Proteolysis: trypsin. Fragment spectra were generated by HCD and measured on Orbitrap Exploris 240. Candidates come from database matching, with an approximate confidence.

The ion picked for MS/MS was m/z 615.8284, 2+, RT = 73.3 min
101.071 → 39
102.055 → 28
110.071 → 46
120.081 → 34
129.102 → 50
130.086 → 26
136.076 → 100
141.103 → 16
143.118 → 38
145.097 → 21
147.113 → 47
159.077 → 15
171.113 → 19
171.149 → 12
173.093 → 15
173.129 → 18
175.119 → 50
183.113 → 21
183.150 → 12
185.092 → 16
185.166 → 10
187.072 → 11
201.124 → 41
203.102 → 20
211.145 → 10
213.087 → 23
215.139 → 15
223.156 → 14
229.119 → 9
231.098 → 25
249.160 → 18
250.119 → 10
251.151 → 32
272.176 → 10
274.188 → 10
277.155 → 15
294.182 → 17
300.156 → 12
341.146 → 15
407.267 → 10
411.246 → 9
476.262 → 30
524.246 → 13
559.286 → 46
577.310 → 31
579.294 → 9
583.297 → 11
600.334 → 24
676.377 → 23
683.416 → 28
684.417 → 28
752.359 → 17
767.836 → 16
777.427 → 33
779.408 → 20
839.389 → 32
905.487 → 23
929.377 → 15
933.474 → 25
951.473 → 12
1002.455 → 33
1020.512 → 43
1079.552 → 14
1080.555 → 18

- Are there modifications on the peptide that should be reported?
  Modifications to report: none.

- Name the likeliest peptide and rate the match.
  LPDQTVTPGFR
How sure: confident
Lower-ranked matches: nothing close

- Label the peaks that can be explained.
  175.119: y1, 559.286: y10^2+, 1020.512: y9, 101.071: Q immonium, 120.081: F immonium, 777.427: y7, 577.310: y5, 476.262: y4, 676.377: y6, 905.487: y8, 341.146: int(PDQ), 183.150: a2, 211.145: b2

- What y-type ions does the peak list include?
  y1, y4, y5, y6, y7, y8, y9 and y10.

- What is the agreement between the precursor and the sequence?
  The theoretical m/z is 615.8275, which gives an error of +1.5 ppm.

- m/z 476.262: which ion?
  Identity of m/z 476.262: y4 - the last 4 residues (PGFR), charge 1+.